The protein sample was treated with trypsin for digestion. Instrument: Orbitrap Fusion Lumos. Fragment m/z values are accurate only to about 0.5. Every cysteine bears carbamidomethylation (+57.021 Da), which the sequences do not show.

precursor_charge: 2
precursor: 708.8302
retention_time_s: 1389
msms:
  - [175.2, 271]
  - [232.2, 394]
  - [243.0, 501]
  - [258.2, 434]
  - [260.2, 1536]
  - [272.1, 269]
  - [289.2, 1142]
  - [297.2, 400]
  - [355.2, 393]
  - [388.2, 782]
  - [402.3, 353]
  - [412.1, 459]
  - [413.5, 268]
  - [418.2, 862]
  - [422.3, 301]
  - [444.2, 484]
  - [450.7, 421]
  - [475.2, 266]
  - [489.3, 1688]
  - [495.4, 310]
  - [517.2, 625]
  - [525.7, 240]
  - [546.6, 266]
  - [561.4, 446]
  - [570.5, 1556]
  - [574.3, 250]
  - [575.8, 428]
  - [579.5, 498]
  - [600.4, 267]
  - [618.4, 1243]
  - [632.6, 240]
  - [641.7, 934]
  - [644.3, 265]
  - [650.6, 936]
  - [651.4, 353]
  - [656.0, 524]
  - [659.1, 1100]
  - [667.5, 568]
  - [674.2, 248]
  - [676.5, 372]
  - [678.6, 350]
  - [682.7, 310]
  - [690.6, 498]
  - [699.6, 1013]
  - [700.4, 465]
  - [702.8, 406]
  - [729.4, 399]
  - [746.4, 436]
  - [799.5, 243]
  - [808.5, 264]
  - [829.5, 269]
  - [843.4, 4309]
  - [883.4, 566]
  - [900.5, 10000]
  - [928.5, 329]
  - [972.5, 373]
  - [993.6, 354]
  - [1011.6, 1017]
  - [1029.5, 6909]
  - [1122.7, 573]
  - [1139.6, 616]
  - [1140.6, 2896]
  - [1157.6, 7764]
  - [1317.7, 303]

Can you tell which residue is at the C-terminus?
It is arginine (R).

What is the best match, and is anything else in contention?
VCQEGPQESLNR - very high

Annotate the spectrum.
175.2 y_1, 232.2 a_2, 260.2 b_2, 272.1 y_2-NH3, 289.2 y_2, 388.2 b_3, 402.3 y_3, 422.3 y_7++, 450.7 y_8++, 489.3 y_4, 517.2 b_4, 570.5 y_10-H2O++, 574.3 b_5, 579.5 y_10++, 600.4 y_5-H2O, 618.4 y_5, 659.1 y_11++, 699.6 parent-H2O++, 729.4 y_6-NH3, 746.4 y_6, 843.4 y_7, 883.4 y_8-NH3, 900.5 y_8, 928.5 b_8, 1011.6 y_9-H2O, 1029.5 y_9, 1139.6 y_10-H2O, 1140.6 y_10-NH3, 1157.6 y_10, 1317.7 y_11

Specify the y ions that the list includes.
y1, y2, y3, y4, y5, y6, y7, y8, y9, y10 and y11.

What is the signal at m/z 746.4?
m/z 746.4: y_6, the last 6 residues (QESLNR), charge 1+.

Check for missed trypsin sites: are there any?
Zero.